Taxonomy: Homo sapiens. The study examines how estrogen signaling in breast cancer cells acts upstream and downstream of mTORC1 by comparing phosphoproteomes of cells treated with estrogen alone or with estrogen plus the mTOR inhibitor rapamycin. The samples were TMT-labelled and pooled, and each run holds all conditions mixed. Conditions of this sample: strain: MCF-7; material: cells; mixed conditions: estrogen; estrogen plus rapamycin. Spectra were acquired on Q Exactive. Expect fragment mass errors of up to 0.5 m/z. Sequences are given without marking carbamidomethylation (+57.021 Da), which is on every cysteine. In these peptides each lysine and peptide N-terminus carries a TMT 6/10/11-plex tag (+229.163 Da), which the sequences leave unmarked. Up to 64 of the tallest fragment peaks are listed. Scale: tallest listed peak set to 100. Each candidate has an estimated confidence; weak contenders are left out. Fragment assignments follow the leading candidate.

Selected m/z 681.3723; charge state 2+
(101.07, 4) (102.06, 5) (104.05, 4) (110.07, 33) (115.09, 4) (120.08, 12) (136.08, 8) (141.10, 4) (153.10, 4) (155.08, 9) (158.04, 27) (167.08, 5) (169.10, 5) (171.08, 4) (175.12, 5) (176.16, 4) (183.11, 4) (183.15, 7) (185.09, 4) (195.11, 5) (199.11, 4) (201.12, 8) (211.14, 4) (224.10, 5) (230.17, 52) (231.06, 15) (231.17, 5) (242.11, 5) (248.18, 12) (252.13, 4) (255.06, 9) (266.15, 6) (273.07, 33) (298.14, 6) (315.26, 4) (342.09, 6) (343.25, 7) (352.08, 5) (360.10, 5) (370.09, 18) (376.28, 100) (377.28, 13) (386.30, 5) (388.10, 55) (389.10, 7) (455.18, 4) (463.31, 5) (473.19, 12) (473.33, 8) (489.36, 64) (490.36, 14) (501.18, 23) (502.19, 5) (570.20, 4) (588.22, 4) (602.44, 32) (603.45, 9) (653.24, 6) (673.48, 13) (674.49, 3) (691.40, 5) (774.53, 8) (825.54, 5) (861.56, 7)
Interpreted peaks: 376.28: y(1), 377.28: y(1) M+1, 388.10: y(5)++ or b(5)++, 473.19: y(2) or a(2), 501.18: b(2), 502.19: b(2) M+1
Peptide: DRSGEDPK
Estimated probability: 0.85
Modified residues: only the fixed ones
Elemental formula: C51[13C]8H98N14[15N]2O20
Theoretical neutral mass: 1360.7352 Da
Mass error: -3.8 ppm
Backbone bonds with an ion: 2 of 7
Observed mass: 1360.730 Da
Residues the ladder does not order: D1-R2, S3-P7